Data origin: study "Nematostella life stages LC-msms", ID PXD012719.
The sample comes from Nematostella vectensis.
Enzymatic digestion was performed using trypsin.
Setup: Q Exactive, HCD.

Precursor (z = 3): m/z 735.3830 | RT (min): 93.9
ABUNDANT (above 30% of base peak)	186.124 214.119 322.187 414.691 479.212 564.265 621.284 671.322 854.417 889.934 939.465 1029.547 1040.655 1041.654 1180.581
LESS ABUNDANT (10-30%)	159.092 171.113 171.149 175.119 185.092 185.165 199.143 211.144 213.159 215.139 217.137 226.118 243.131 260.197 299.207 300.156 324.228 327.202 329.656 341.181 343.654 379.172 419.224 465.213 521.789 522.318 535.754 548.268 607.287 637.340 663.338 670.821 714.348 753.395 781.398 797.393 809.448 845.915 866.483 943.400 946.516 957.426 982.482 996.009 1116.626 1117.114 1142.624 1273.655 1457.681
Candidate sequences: {"GGVIVANGYQNVIYYRDFR": "90%"}
Mods: none
Formula: C101H150N28O28
Mass error: +4.4 ppm
Bonds covered: 7 of 18
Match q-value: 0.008
Protein: 3-keto-disaccharide hydrolase domain-containing protein (NEMVEDRAFT_v1g246689, A7SQ30)
Location: 544-562
Neutral mass: 2203.127 Da
Fragment ions: {"175.12": "y1+", "186.12": "a3+", "214.12": "b3+", "299.21": "a4+", "322.19": "y2+", "327.20": "b4+", "797.39": "y12++", "854.42": "y13++", "889.93": "y14++", "939.47": "y15++", "996.01": "y16++"}